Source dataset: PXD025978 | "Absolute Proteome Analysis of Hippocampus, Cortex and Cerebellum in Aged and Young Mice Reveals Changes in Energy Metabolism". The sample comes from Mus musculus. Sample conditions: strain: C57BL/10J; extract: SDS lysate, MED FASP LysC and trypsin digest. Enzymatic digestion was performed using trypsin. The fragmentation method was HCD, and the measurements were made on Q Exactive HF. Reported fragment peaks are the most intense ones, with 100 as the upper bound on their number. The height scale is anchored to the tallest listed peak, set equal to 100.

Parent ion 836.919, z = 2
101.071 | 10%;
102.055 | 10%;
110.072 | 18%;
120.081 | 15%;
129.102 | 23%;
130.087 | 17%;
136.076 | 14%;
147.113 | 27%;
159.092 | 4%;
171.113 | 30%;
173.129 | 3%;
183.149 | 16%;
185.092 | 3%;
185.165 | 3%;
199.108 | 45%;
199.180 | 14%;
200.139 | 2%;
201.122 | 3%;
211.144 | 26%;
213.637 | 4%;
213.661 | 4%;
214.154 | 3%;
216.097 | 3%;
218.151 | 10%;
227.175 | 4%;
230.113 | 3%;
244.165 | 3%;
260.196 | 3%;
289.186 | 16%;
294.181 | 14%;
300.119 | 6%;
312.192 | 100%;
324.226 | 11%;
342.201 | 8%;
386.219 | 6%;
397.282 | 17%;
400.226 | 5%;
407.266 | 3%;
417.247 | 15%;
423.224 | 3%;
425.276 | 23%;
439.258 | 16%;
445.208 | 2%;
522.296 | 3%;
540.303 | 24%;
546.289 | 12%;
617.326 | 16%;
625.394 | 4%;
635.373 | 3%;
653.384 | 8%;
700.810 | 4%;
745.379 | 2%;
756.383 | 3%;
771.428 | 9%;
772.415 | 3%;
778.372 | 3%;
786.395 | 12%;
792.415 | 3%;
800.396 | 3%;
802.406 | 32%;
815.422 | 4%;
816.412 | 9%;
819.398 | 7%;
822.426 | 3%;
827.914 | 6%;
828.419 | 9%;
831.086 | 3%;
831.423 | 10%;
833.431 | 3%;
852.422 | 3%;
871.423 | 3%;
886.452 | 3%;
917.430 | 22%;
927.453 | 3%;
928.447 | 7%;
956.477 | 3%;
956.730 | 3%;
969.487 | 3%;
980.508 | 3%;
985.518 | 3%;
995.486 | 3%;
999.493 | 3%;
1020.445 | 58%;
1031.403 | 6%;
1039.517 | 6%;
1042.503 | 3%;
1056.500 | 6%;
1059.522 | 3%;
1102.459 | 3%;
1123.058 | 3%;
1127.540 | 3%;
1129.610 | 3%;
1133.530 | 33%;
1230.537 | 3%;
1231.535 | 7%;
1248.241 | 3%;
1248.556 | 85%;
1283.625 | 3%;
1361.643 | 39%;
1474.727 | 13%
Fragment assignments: 147.113 (y1), 218.151 (y2), 289.186 (y3), 417.247 (y4), 546.289 (y5), 617.326 (y6), 745.379 (y7), 802.406 (y8), 917.430 (y9), 1020.445 (y10), 1133.530 (y11), 1248.556 (y12), 1361.643 (y13), 1474.727 (y14), 786.395 (y15^2+), 199.108 (b2), 312.192 (b3), 425.276 (b4), 540.303 (b5), 653.384 (b6), 756.383 (b7), 871.423 (b8), 928.447 (b9), 1056.500 (b10), 1127.540 (b11), 129.102 (y1-H2O), 130.087 (y1-NH3), 200.139 (y2-H2O), 201.122 (y2-NH3), 400.226 (y4-NH3), 1230.537 (y12-H2O), 1231.535 (y12-NH3), 294.181 (b3-H2O), 407.266 (b4-H2O), 522.296 (b5-H2O), 635.373 (b6-H2O), 171.113 (a2), 397.282 (a4), 625.394 (a6), 827.914 (precursor-H2O^2+), 183.149 (internal-PL-CO), 199.180 (internal-LI-CO), 211.144 (internal-PL), 227.175 (internal-LI), 324.226 (internal-PLI), 342.201 (internal-LID), 439.258 (internal-PLID), 101.071 (imm Q), 102.055 (imm E), 828.419 (precursor-H2O^2+ isotope)
Sequence: TPLIDLCDGQAEQAAK
Chance of being right: 99%
Alternatives: none
Mods: none; Formula: C70H117N19O26S; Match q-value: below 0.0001; From protein: Constitutive coactivator of PPAR-gamma-like protein 1 (FAM120A, Q6A0A9); Protein positions: 817-832; Protein's organism: Mus musculus; Neutral mass: 1671.823 Da; Order not fixed by the main ion series: none